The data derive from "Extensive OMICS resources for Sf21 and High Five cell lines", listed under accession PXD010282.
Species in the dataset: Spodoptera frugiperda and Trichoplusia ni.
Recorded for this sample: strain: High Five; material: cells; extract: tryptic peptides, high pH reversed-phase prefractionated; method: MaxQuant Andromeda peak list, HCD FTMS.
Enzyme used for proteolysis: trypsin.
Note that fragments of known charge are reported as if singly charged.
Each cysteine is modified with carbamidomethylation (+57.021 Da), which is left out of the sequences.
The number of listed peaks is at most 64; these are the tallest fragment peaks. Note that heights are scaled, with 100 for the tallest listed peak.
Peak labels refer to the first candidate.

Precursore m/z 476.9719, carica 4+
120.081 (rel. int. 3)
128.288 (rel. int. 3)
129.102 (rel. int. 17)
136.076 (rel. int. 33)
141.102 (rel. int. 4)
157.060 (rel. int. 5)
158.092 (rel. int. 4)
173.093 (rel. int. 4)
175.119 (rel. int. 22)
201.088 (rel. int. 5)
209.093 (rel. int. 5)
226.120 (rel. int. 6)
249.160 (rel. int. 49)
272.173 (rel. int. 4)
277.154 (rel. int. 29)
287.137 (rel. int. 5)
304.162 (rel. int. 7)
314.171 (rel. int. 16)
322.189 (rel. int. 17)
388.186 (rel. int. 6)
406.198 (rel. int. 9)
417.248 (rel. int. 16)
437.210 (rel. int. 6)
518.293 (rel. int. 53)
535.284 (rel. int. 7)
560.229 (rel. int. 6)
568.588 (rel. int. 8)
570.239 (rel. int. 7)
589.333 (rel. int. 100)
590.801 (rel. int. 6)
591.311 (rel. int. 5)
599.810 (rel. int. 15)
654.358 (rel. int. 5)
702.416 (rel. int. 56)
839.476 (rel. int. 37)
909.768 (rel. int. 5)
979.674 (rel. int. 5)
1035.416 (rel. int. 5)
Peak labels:
y1 +R	175.119
y2 +E	304.162
y3 +L	417.248
y4 +T	518.293
y5 +A	589.333
y6 +L	702.416
y7 +H	839.476
y9++ +TE	535.284
y10++ +E	599.810
b5	560.229
y1-NH3	158.092
y2-NH3	287.137
y10-H2O++	590.801
int(AT)	173.093
int(HLA)	322.189
Putative peptide: SNKDDM[Oxidation]ETEHLATLER, probability 99%
Modifications: oxidation on M6; Explained intensity: 60%; Neutral mass: 1903.858 Da; Residues the ladder does not order: S1-D5, T8-E9